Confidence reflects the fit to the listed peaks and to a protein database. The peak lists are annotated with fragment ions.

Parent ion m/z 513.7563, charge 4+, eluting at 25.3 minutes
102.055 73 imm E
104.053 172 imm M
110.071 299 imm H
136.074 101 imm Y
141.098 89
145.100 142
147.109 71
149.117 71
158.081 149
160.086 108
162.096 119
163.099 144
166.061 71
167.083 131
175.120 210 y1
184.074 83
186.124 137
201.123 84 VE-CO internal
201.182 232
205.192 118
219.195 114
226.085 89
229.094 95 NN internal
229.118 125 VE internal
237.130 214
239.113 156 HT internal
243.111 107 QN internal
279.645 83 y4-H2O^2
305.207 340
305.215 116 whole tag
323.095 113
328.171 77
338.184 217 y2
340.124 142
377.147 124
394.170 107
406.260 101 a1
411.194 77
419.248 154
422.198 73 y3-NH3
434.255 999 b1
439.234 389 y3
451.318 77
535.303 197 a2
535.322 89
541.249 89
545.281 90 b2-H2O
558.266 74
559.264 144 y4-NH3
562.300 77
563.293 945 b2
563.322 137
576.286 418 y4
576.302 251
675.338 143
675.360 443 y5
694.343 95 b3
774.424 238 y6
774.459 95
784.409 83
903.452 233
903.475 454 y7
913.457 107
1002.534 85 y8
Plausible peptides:
- (itraq8)-EEMQNNVEVVHTYR, near certain, 99%
PTMs: an iTRAQ 8-plex tag on the N-terminus | Precursor mass error: -4.3 ppm | Share of listed intensity explained: 58% | Backbone bonds with an ion: 11 of 13 | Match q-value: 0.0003 | Protein's organism: Felis catus | Observed mass: 2050.996 Da | Stretches of unproven order: Q4-N6

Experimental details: The biological source of the sample is Felis catus. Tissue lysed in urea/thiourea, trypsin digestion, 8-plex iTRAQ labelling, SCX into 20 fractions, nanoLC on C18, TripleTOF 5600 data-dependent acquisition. Experimental condition: time: 7 days post-infection. The protease used was trypsin. The measurements were made on TripleTOF 5600.